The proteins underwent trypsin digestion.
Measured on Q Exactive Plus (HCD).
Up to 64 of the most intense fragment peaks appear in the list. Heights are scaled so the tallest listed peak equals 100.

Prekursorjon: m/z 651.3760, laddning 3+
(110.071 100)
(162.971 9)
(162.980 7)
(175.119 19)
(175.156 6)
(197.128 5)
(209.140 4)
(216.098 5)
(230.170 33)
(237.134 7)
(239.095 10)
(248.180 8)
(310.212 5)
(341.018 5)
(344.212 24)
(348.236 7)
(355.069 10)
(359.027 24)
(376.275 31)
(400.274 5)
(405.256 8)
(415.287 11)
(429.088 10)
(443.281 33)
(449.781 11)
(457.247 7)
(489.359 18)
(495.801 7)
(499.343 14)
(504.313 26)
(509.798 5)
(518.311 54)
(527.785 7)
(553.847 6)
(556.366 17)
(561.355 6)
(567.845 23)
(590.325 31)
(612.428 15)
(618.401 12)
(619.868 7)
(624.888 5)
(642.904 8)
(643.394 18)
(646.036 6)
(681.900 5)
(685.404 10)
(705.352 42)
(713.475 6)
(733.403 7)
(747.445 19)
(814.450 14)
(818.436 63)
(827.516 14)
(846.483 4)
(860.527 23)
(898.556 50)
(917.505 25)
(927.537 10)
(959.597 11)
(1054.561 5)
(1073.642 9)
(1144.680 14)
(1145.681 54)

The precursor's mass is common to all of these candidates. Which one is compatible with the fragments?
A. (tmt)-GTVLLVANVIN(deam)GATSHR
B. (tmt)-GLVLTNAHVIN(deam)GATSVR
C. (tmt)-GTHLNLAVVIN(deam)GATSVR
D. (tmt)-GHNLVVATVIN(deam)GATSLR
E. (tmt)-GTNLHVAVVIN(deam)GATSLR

B; (tmt)-GLVLTNAHVIN(deam)GATSVR.

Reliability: 99%
Matched peaks: y1 (175.119); y6 (590.325); y7 (705.352); y8 (818.436); y9 (917.505); y10 (1054.561); y10(2+) (527.785); b2 (400.274); b3 (499.343); b4 (612.428); b5 (713.475); b6 (827.516); b7 (898.556); b8(2+) (518.311); b9(2+) (567.845); b11(2+) (681.900); b8-NH3(2+) (509.798); internal HV-CO (209.140); internal TN (216.098); internal HV (237.134); immonium H (110.071); cleaved tag (230.170)